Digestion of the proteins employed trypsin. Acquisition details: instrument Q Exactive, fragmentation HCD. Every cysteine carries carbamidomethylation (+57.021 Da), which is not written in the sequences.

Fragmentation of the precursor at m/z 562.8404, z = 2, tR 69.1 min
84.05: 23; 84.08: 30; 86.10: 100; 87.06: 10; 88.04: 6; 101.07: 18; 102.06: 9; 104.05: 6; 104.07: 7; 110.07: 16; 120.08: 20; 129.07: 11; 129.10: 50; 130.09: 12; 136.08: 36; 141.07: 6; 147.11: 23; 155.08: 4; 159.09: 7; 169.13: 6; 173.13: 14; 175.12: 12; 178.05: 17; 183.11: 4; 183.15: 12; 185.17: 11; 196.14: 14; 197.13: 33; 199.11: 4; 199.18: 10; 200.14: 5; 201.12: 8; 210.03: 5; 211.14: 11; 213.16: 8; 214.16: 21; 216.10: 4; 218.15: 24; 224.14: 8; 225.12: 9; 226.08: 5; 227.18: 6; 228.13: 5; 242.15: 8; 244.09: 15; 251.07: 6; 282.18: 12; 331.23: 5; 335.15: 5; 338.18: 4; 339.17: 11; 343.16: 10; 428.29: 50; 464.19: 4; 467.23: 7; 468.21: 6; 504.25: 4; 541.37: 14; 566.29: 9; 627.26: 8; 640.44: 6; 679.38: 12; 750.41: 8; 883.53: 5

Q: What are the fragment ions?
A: [(147.11, "y1"), (218.15, "y2"), (331.23, "y3"), (428.29, "y4"), (541.37, "y5"), (640.44, "y6"), (883.53, "y8"), (242.15, "b2"), (129.10, "y1-H2O"), (130.09, "y1-NH3"), (200.14, "y2-H2O"), (201.12, "y2-NH3"), (224.14, "b2-H2O"), (225.12, "b2-NH3"), (338.18, "b3-H2O"), (339.17, "b3-NH3"), (467.23, "b4-H2O"), (468.21, "b4-NH3"), (566.29, "b5-H2O"), (679.38, "b6-H2O"), (101.07, "a1"), (214.16, "a2"), (183.15, "int LP-CO"), (185.17, "int VL-CO"), (211.14, "int LP"), (213.16, "int VL"), (216.10, "int NE-CO"), (226.08, "int NE-H2O"), (228.13, "int IN"), (244.09, "int NE"), (282.18, "int PLA"), (343.16, "int NEV"), (84.05, "Imm-E-H2O"), (84.08, "Imm-K-NH3"), (86.10, "Imm-L/I"), (87.06, "Imm-N"), (102.06, "Imm-E")]

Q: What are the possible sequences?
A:
* QINEVLPLAK (0.99)

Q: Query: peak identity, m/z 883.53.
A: For m/z 883.53, the assignment is y8: the last 8 residues (NEVLPLAK), charge 1+.

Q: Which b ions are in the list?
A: b2.

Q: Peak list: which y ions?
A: y1, y2, y3, y4, y5, y6 and y8.

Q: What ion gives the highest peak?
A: m/z 86.10 is identified as Imm-L/I, representing the immonium ion of leucine or isoleucine.